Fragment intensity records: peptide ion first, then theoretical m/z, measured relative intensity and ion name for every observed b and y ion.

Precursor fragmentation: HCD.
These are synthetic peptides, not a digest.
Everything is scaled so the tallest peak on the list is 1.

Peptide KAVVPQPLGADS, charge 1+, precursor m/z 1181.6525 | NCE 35
200.1394|0.01 = b2
221.0768|0.02 = y2
299.2078|0.08 = b3
349.1354|0.03 = y4
398.2762|0.25 = b4
462.2195|0.03 = y5
495.3289|0.04 = b5
559.2722|1.00 = y6
623.3875|0.18 = b6
687.3308|0.03 = y7
784.3835|0.42 = y8
833.5244|0.05 = b8
883.4520|0.05 = y9
890.5458|0.02 = b9
961.5829|0.02 = b10
1076.6099|0.03 = b11

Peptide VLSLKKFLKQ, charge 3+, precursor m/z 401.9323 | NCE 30
147.0764|0.65 = y1
213.1598|0.53 = b2
275.1714|0.20 = y2
300.1918|0.02 = b3
388.2554|0.08 = y3
396.2605|0.19 = y6(2+)
452.8026|0.14 = y7(2+)
496.3186|1.00 = y8(2+)
535.3239|0.15 = y4
552.8606|0.70 = y9(2+)
663.4188|0.24 = y5
791.5138|0.22 = y6
904.5978|0.03 = y7
991.6299|0.02 = y8

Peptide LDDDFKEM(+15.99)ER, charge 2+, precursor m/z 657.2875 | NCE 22
175.1190|0.10 = y1
229.1183|0.09 = b2
304.1616|0.05 = y2
428.2051|0.17 = y6(2+)
451.1969|0.10 = y3
459.1722|0.26 = b4
485.7186|0.22 = y7(2+)
543.2321|1.00 = y8(2+)
580.2396|0.30 = y4
600.7455|0.32 = y9(2+)
606.2406|0.10 = b5
708.3345|0.26 = y5
734.3356|0.08 = b6
855.4029|0.28 = y6
863.3781|0.07 = b7
970.4299|0.05 = y7
1085.4568|0.10 = y8

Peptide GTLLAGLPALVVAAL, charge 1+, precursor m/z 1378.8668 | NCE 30
159.0764|0.04 = b2
203.1390|0.04 = y2
272.1605|0.17 = b3
385.2445|0.28 = b4
456.2816|0.28 = b5
513.3031|0.91 = b6
626.3872|1.00 = b7
723.4399|0.09 = b8
753.4869|0.61 = y8
794.4771|0.50 = b9
907.5612|0.37 = b10
1006.6295|0.30 = b11

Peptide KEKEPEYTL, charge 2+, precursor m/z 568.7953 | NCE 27
132.1019|0.19 = y1
233.1496|0.97 = y2
258.1448|0.05 = b2
371.1925|0.05 = b6(2+)
386.2398|0.08 = b3
396.2129|0.11 = y3
452.7242|0.35 = b7(2+)
503.2480|1.00 = b8(2+)
515.2824|0.32 = b4
622.3083|0.35 = y5
741.3777|0.35 = b6
751.3509|0.05 = y6
879.4458|0.16 = y7
904.4411|0.92 = b7
1005.4888|0.27 = b8
1008.4884|0.32 = y8

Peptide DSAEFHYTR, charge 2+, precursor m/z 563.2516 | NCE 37
175.1190|0.30 = y1
203.0663|0.37 = b2
274.1034|0.13 = b3
276.1666|0.29 = y2
288.6481|0.47 = y4(2+)
362.1823|0.21 = y5(2+)
403.1460|0.11 = b4
426.7036|0.05 = y6(2+)
439.2299|0.83 = y3
462.2221|0.10 = y7(2+)
505.7382|0.06 = y8(2+)
576.2889|1.00 = y4
687.2733|0.04 = b6
723.3573|0.96 = y5
852.3999|0.56 = y6
923.4370|0.34 = y7
1010.4690|0.03 = y8

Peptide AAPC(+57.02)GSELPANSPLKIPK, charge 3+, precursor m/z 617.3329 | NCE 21
143.0815|0.33 = b2
725.9169|0.22 = y14(2+)
805.9322|0.11 = y15(2+)
854.4586|1.00 = y16(2+)

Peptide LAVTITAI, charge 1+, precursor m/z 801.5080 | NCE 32
132.1019|0.08 = y1
185.1284|0.65 = b2
203.1390|0.14 = y2
284.1969|0.45 = b3
304.1867|0.31 = y3
385.2445|1.00 = b4
498.3286|0.18 = b5
599.3763|0.16 = b6
670.4134|0.12 = b7

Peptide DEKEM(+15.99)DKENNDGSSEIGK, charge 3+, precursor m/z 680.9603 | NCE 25
147.1128|0.21 = y1
204.1343|0.74 = y2
245.0768|0.21 = b2
317.2183|0.58 = y3
373.1718|0.11 = b3
502.2144|0.16 = b4
510.7332|0.05 = y10(2+)
511.2108|0.16 = b8(2+)
533.2930|0.11 = y5
568.2322|0.26 = b9(2+)
575.2546|0.05 = y11(2+)
620.3250|0.11 = y6
625.2537|0.32 = b10(2+)
639.3021|0.42 = y12(2+)
649.2498|0.11 = b5
677.3464|1.00 = y7
682.7672|0.95 = b11(2+)
696.8155|0.16 = y13(2+)
764.2767|0.16 = b6
770.3332|0.37 = y14(2+)
792.3734|0.37 = y8
834.8545|0.74 = y15(2+)
862.8312|0.53 = b15(2+)
892.3717|0.11 = b7
898.9020|0.32 = y16(2+)
906.4163|0.16 = y9
919.3732|0.26 = b16(2+)
947.8840|0.11 = b17(2+)
1020.4592|0.16 = y10

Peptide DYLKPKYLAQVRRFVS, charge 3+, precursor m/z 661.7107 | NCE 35
106.0499|0.01 = y1
279.0975|0.30 = b2
392.1816|0.03 = b3
508.2878|0.01 = y4
619.8538|0.05 = y10(2+)
683.9013|0.05 = y11(2+)
732.4277|1.00 = y12(2+)
796.4752|0.16 = y13(2+)
853.0172|0.08 = y14(2+)

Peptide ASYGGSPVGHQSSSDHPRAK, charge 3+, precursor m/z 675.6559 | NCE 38
159.0764|0.15 = b2
304.6850|0.08 = y5(2+)
374.2510|0.07 = y3
471.3038|0.58 = y4
556.7758|0.04 = y10(2+)
608.3627|1.00 = y5
625.3052|0.18 = y11(2+)
653.8160|0.33 = y12(2+)
703.3502|0.10 = y13(2+)
723.3896|0.04 = y6
751.8766|0.64 = y14(2+)
795.3926|0.11 = y15(2+)
810.4217|0.08 = y7
823.9033|0.13 = y16(2+)
852.4141|0.52 = y17(2+)
897.4537|0.13 = y8
933.9457|0.09 = y18(2+)
984.4857|0.41 = y9
1112.5443|0.28 = y10
1249.6033|0.07 = y11
1306.6246|0.15 = y12
1405.6931|0.04 = y13
1502.7458|0.01 = y14

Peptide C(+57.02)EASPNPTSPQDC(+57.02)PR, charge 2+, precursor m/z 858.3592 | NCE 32
272.1717|0.08 = y2
290.0805|0.38 = b2
361.1176|0.41 = b3
432.2024|0.22 = y3
448.1497|0.26 = b4
529.2402|0.19 = y9(2+)
547.2293|0.02 = y4
586.2617|0.06 = y10(2+)
634.7880|0.16 = y11(2+)
659.2454|0.06 = b6
678.3041|0.03 = y12(2+)
772.3406|0.55 = y6
859.3727|0.27 = y7
960.4203|0.10 = y8
1057.4731|0.93 = y9
1171.5160|0.14 = y10
1268.5688|1.00 = y11
1355.6008|0.18 = y12
1426.6379|0.10 = y13

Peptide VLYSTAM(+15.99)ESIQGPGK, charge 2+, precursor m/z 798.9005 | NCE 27
147.1128|0.06 = y1
204.1343|0.05 = y2
213.1598|1.00 = b2
301.1870|0.30 = y3
358.2085|0.97 = y4
376.2231|0.34 = b3
463.2551|0.12 = b4
481.7342|0.07 = y9(2+)
486.2671|0.43 = y5
517.2527|0.08 = y10(2+)
564.3028|0.03 = b5
567.7766|0.12 = y11(2+)
599.3511|0.18 = y6
611.2926|0.17 = y12(2+)
635.3399|0.07 = b6
686.3832|0.37 = y7
692.8243|0.91 = y13(2+)
749.3663|0.13 = y14(2+)
782.3753|0.06 = b7
815.4258|0.39 = y8
911.4179|0.08 = b8
962.4612|0.65 = y9
998.4500|0.05 = b9
1033.4983|0.74 = y10
1111.5339|0.03 = b10
1134.5459|0.57 = y11
1221.5780|0.96 = y12
1239.5925|0.05 = b11
1296.6140|0.05 = b12
1384.6414|0.52 = y13
1497.7253|0.02 = y14

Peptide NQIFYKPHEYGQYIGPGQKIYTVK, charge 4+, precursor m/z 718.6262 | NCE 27
147.1128|0.19 = y1
243.1088|1.00 = b2
246.1812|0.06 = y2
347.2289|0.04 = y3
356.1928|0.33 = b3
440.2686|0.02 = y7(2+)
503.2613|0.06 = b4
510.2922|0.04 = y4
517.3057|0.27 = y9(2+)
545.8164|0.25 = y10(2+)
572.3103|0.02 = y15(3+)
579.2905|0.04 = b9(2+)
602.3585|0.06 = y11(2+)
623.3763|0.06 = y5
683.8901|0.08 = y12(2+)
689.3329|0.04 = b11(2+)
693.3617|0.15 = y18(3+)
736.0600|0.10 = y19(3+)
751.4713|0.04 = y6
753.3622|0.15 = b12(2+)
776.4301|0.10 = y14(2+)
790.4145|0.19 = y20(3+)
834.8939|0.15 = b13(2+)
839.4373|0.83 = y21(3+)
857.9618|0.12 = y15(2+)
877.1320|1.00 = y22(3+)
919.9467|0.08 = b15(2+)
922.4831|0.08 = y16(2+)
991.0125|0.06 = y17(2+)
1033.6040|0.12 = y9
1039.5389|0.44 = y18(2+)
1090.6255|0.31 = y10
1103.5864|0.04 = y19(2+)
1203.7096|0.04 = y11